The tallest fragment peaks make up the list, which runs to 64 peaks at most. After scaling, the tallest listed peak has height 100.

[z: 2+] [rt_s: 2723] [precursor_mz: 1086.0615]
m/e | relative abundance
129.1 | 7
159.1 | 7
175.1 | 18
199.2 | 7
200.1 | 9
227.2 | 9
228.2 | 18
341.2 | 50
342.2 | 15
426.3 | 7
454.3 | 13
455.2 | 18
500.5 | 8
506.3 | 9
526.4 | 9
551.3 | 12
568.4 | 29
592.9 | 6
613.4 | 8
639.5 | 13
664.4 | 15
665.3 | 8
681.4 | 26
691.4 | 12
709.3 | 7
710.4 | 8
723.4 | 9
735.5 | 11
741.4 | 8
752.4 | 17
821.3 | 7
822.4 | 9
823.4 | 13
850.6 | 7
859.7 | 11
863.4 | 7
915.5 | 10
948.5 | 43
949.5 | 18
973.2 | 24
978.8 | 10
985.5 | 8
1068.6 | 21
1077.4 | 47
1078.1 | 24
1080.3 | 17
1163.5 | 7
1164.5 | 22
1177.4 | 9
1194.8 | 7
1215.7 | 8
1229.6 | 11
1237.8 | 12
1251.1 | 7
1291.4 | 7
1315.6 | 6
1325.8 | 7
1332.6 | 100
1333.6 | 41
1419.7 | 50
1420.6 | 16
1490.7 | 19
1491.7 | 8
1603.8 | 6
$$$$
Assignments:
mz,ion
175.1,y1
948.5,y8
1164.5,y10
1332.6,y12
1419.7,y13
710.4,y13++
1490.7,y14
1603.8,y15
859.7,y16++
973.2,y18++
227.2,b2
341.2,b3
454.3,b4
568.4,b5
681.4,b6
752.4,b7
1315.6,y12-NH3
850.6,y16-H2O++
551.3,b5-NH3
664.4,b6-NH3
735.5,b7-NH3
822.4,b8-NH3
199.2,a2
426.3,a4
665.3,b6-NH3 13C
949.5,y8 13C
1333.6,y12 13C
1420.6,y13 13C
1491.7,y14 13C
Leading candidate: IINLNLASPASEPENSSMKR
Match confidence: near certain, 99%
Modified residues: none; Backbone bonds with an ion: 10 of 19; Order not fixed by the main ion series: P9-A10, S11-E12, P13-K19

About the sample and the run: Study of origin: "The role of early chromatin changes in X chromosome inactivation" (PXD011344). The sample was obtained from Mus musculus. Sample details: strain: TX1072 female embryonic stem cell line or derived clone; material: embryonic stem cell nuclear extract; extract: anti-FLAG immunoprecipitation, on-bead digest. Peptides were produced with trypsin as the protease. Acquired on Orbitrap Fusion with HCD. Fragment m/z values are accurate only to about 0.5.